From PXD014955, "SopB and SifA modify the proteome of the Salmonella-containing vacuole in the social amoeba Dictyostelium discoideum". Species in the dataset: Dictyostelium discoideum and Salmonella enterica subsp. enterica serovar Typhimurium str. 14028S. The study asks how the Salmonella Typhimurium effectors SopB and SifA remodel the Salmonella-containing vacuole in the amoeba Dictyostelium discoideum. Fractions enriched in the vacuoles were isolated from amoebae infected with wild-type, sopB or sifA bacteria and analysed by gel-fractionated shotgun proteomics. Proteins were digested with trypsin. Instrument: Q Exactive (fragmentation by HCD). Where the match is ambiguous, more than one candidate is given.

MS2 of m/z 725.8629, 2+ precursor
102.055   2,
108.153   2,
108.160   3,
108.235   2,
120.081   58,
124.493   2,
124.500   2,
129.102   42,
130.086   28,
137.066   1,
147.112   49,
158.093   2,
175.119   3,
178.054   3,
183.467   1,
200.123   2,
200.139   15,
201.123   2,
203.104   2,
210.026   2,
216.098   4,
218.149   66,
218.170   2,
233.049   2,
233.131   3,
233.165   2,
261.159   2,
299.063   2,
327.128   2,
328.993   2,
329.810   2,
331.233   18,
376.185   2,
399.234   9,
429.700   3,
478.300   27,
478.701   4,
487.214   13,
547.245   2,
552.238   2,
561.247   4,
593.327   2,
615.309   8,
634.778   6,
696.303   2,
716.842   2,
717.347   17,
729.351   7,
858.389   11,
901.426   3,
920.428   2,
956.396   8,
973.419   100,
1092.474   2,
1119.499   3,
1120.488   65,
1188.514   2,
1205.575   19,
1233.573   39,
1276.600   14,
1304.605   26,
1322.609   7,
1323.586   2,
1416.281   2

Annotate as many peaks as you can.
y1 = 147.112, y2 = 218.149, y3 = 331.233, y4 = 478.300, y5 = 593.327, b3 = 399.234, b5 = 615.309, b6 = 729.351, b7 = 858.389, b7^2 = 429.700, b8 = 973.419, b8^2 = 487.214, b9 = 1120.488, b10 = 1233.573, b11 = 1304.605, y1-H2O = 129.102, y1-NH3 = 130.086, y2-H2O = 200.139, y2-NH3 = 201.123, y11-H2O = 1276.600, b8-NH3 = 956.396, b8-NH3^2 = 478.701, b9-NH3^2 = 552.238, a10 = 1205.575, precursor-NH3^2 = 717.347, int. FL-CO = 233.165, int. FL = 261.159, int. DFL = 376.185, E immonium = 102.055, F immonium = 120.081

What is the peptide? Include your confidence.
RLESENEDFLAK
How sure: 0.99

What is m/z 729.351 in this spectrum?
The signal at m/z 729.351 is annotated b6: the first 6 residues (RLESEN), charge 1+.

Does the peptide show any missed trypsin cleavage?
The number of missed sites is 1: after R1.

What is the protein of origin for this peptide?
Myosin-2 heavy chain (mhcA, P08799, Dictyostelium discoideum), residues 1787 to 1798.

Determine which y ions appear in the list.
y1, y2, y3, y4 and y5.